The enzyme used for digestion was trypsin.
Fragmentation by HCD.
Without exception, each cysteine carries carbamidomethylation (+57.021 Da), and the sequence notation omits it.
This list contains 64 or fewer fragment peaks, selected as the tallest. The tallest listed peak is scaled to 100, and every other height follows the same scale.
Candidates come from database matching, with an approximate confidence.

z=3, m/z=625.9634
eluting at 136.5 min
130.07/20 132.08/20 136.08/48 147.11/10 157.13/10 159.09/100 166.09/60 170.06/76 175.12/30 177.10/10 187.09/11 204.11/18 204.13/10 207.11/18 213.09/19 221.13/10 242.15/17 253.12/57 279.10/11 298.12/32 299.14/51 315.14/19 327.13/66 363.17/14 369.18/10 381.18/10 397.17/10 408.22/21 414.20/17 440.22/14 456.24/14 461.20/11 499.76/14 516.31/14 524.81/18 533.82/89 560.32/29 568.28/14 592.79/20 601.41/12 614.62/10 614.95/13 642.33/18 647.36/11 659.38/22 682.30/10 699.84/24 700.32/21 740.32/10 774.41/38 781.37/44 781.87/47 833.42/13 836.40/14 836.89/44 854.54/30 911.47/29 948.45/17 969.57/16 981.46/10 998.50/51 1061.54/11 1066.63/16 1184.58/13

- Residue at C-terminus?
  Arginine, written R.

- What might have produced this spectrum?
  - WQYDVWSHDVSLANR - 0.99

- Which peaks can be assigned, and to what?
  immonium Y at 136.08, immonium W at 159.09, y1 at 175.12, b2-NH3 at 298.12, b2 at 315.14, y8²⁺ at 456.24, y9²⁺ at 499.76, y5 at 560.32, y10²⁺ at 592.79, y11²⁺ at 642.33, y6 at 659.38, y12²⁺ at 699.84, y7 at 774.41, y13²⁺ at 781.37, y13²⁺ isotope at 781.87, y14-H2O²⁺ at 836.40, y14-NH3²⁺ at 836.89, y8 at 911.47, y9-NH3 at 981.46, y9 at 998.50, y10 at 1184.58

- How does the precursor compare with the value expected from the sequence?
  Calculated m/z: 625.9639; error: -0.9 ppm.

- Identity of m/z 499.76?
  The ion at m/z 499.76 is y9²⁺, corresponding to the last 9 residues (SHDVSLANR), charge 2+.

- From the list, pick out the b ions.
  b2.